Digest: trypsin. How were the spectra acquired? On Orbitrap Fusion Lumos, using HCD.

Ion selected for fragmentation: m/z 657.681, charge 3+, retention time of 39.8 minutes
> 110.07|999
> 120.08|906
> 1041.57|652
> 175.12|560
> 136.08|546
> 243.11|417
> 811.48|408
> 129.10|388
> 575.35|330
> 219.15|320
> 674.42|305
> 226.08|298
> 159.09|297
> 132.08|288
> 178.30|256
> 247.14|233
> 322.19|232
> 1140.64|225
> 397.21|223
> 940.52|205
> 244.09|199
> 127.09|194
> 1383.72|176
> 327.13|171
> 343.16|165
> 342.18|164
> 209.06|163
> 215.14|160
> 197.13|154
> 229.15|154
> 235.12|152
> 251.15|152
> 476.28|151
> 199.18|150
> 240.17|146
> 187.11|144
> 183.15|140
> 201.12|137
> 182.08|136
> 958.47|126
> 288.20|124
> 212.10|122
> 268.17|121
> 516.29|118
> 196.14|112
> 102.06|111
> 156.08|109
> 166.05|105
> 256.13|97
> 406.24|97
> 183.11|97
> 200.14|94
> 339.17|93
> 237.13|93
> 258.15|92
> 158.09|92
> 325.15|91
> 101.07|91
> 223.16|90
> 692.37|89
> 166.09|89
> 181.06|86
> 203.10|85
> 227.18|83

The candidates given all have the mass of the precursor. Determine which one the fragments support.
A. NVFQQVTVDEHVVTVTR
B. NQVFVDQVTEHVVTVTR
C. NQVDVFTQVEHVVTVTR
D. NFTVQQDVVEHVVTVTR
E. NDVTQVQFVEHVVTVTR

B
Looking at matched b and y ions, we get 7 for A, 13 for B, 9 for C, 7 for D and 7 for E.

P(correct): 0.99
Ion assignments: imm(H) 110.07, imm(F) 120.08, y9 1041.57, y1 175.12, b2 243.11, y7 811.48, y5 575.35, internal VF-CO 219.15, y6 674.42, b2-NH3 226.08, internal VF 247.14, y10 1140.64, y8 940.52, internal DQ 244.09, y12 1383.72, internal VDQ 343.16, b3 342.18, y4 476.28, internal VT 201.12, imm(E) 102.06, y7^2 406.24, internal VT-H2O 183.11, internal HV 237.13, y1-NH3 158.09, b3-NH3 325.15, imm(Q) 101.07, y12^2 692.37